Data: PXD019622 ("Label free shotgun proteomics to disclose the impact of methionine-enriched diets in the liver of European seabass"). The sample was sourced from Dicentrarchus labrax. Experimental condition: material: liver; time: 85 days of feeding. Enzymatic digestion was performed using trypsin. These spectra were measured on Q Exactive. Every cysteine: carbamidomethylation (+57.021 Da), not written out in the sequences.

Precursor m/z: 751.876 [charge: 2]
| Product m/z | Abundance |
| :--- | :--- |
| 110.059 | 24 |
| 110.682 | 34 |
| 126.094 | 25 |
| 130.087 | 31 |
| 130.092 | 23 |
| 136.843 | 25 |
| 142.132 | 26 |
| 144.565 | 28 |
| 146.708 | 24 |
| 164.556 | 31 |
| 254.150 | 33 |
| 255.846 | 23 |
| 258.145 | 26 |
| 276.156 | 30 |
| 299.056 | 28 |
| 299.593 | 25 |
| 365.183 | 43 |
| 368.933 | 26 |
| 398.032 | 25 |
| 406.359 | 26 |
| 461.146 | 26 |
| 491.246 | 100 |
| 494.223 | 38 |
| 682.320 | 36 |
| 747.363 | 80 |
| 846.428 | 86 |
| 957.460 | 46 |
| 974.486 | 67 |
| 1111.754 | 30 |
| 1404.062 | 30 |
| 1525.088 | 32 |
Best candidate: EGLTQQVQQSQEK (fairly high, 90%)
Modifications: none
Elemental formula: C61H103N19O25
Calculated mass: 1501.7372 Da
Intensity explained: 45%
Bonds covered: 5 of 12
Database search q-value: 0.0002
Protein match: Protein phosphatase 1 regulatory subunit 21 (ppp1r21, A0A8C4EMT4)
Assignments:
130.087 y1-NH3
258.145 y2-H2O
276.156 y2
365.183 y6-H2O++
491.246 y4
747.363 y6
846.428 y7
957.460 y8-NH3
974.486 y8